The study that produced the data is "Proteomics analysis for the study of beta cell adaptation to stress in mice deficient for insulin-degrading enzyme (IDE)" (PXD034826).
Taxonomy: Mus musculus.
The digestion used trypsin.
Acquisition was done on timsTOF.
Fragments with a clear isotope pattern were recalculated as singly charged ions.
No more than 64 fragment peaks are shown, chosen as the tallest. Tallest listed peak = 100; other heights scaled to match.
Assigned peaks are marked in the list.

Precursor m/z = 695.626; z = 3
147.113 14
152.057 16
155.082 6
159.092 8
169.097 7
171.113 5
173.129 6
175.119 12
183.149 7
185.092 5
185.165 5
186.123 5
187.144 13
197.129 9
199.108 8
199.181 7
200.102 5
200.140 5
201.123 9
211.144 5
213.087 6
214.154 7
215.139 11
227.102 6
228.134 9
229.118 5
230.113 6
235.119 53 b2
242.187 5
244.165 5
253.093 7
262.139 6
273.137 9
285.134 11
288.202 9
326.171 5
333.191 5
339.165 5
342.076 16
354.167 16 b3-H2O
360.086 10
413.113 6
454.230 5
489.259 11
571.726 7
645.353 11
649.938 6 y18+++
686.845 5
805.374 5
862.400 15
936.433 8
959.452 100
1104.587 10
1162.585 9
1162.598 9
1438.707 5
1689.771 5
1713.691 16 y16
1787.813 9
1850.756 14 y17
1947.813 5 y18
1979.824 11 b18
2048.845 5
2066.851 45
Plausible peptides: {"HPHDIIDDINSGAVEC[Carbamidomethyl]PAS plus a calcium ion in place of two protons (+37.947 Da), site not determined": "25%", "QWC[Carbamidomethyl]QRC[Carbamidomethyl]DGSAC[Carbamidomethyl]HNHIR": "10%"}
More than one peptide fits the precursor and some of the fragments.